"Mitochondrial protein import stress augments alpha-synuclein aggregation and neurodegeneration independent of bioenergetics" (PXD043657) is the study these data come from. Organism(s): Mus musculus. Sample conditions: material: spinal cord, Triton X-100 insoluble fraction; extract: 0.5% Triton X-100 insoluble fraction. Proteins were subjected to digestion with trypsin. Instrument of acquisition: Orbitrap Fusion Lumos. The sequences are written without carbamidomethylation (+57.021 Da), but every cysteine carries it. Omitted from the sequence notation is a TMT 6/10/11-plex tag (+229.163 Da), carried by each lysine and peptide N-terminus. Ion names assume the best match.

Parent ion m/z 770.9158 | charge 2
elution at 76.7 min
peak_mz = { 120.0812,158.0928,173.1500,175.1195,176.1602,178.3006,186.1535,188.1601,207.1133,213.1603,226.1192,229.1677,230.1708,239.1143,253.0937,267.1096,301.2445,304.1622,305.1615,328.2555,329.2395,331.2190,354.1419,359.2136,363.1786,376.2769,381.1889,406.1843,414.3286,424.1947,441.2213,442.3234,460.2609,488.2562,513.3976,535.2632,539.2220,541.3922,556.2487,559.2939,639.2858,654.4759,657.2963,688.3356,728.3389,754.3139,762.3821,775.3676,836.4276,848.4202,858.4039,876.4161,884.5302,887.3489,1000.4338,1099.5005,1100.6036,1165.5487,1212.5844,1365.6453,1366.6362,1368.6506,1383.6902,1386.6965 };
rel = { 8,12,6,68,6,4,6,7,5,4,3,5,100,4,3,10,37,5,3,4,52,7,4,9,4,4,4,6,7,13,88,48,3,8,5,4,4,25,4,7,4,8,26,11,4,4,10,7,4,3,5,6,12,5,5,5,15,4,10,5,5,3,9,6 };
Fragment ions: y1-NH3 158.0928, y1 175.1195, internal LV 213.1603, intact tag 230.1708, internal HE-CO 239.1143, internal N[+0.9840]H 253.0937, internal HE 267.1096, a1 301.2445, y2 304.1622, b1 329.2395, internal TN[+0.9840]H 354.1419, a2 414.3286, y3-NH3 424.1947, y3 441.2213, b2 442.3234, a3 513.3976, y4-NH3 539.2220, b3 541.3922, y4 556.2487, y5-H2O 639.2858, b4 654.4759, y5 657.2963, y6-H2O 754.3139, b6 884.5302, y7 887.3489, y8 1000.4338, y9 1099.5005, b8 1100.6036, y10 1212.5844
Putative peptide: VLVLDDTN[+0.9840]HER
Estimated confidence: 99%
Precursor error: +4.8 ppm; Share of listed intensity explained: 75%; Cleavages seen: 9 of 10; Source protein: 2',3'-cyclic-nucleotide 3'-phosphodiesterase (Cnp, P16330); Neutral mass: 1539.817 Da; Residues whose order the peaks leave open: none